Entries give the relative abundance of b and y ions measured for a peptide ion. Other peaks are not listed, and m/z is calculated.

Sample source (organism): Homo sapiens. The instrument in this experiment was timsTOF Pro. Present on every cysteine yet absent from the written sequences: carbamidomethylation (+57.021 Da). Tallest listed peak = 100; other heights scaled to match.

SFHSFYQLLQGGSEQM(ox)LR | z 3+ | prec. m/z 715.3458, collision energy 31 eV
447.211 86 y8^2
449.198 65 b7^2
505.740 75 b8^2
511.240 53 y9^2
562.282 59 b9^2
563.297 67 y4
567.782 78 y10^2
606.267 48 b5
692.340 55 y5
769.330 88 b6
779.372 49 y6
836.393 56 y7
893.415 56 y8
897.389 42 b7
1010.473 100 b8
1021.473 30 y9
1123.557 55 b9
1134.557 53 y10

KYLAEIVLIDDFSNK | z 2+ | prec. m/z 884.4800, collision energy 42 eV
405.250 51 b3
476.287 47 b4
495.256 98 y4
605.329 41 b5
610.283 100 y5
718.413 58 b6
725.310 65 y6
817.482 86 b7
838.394 59 y7
951.478 38 y8
1043.650 50 b9
1050.547 74 y9
1292.673 85 y11
1363.710 81 y12

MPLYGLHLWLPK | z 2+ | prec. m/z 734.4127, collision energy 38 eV
229.101 100 b2
244.166 53 y2
342.185 47 b3
505.248 52 b4
543.329 27 y4
675.353 37 b6
793.472 83 y6
812.412 47 b7
925.496 33 b8
963.577 49 y8
1111.576 63 b9
1126.641 14 y9
1224.660 61 b10
1239.725 51 y10

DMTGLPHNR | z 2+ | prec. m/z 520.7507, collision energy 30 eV
247.075 64 b2
289.162 93 y2
405.144 86 b4
426.221 59 y3
518.228 38 b5
523.274 53 y4
615.281 34 b6
636.358 47 y5
693.379 83 y6
794.427 100 y7

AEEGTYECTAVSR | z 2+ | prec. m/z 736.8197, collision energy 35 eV
432.257 85 y4
488.199 36 b5
693.335 93 y6
822.377 100 y7
985.441 42 y8
1041.383 45 b9
1086.488 50 y9
1143.510 90 y10
1272.552 32 y11

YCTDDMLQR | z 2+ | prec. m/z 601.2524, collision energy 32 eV
416.262 79 y3
662.329 95 y5
777.356 100 y6
878.404 40 y7
1038.434 76 y8

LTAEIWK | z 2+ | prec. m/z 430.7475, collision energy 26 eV
286.176 36 b3
333.192 15 y2
415.219 12 b4
446.276 27 y3
575.319 44 y4
646.356 63 y5
714.382 18 b6
747.404 100 y6